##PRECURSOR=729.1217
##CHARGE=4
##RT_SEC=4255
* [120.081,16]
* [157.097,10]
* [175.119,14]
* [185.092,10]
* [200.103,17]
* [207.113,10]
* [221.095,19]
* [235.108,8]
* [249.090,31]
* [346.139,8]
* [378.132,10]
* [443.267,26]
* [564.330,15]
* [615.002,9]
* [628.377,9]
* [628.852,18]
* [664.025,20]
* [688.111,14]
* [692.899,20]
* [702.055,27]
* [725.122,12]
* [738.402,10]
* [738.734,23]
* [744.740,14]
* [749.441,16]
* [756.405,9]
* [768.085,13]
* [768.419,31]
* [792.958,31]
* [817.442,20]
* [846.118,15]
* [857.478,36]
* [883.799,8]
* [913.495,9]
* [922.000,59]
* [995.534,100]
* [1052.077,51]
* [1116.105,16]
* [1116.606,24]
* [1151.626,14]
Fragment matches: y17++ at 995.534 | y16++ at 922.000 | y18++ at 1052.077 | y15++ at 857.478 | y20+++ iso1 at 768.419 | b2 at 249.090 | y14++ at 792.958 | y8++ at 443.267 | y19++ iso1 at 1116.606 | y17+++ at 664.025 | y12++ at 692.899 | a2 at 221.095 | y11++ at 628.852 | internal-AQ at 200.103 | F immonium at 120.081 | y13++ at 749.441 | y19++ at 1116.105 | y10++ at 564.330 | y22+++ at 846.118 | y1 at 175.119 | y20++ at 1151.626 | y20+++ at 768.085 | internal-SF-CO at 207.113 | b3 at 378.132 | b2-CH4SO at 185.092 | y16-NH3++ at 913.495 | y6 at 628.377 | y16+++ at 615.002 | internal-SF at 235.108
Likeliest peptide: M(ox)TESFAQLFEESLKEIETRPGSIVR (99%)
PTMs: oxidation on M1; Theoretical neutral mass: 2912.4590 Da; Explained intensity: 81%; Bonds covered: 16 of 24; From protein: Small ribosomal subunit protein bS1 (rpsA, P0AG69); Protein positions: 1-25; Taxon: Escherichia coli

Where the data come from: The sample was obtained from Escherichia coli. The sample: material: Fanconi anaemia monoubiquitin ligase complex; extract: SCX fractionation; fraction: SCX 25 to 28. Digest: trypsin. MS/MS acquired on Q Exactive.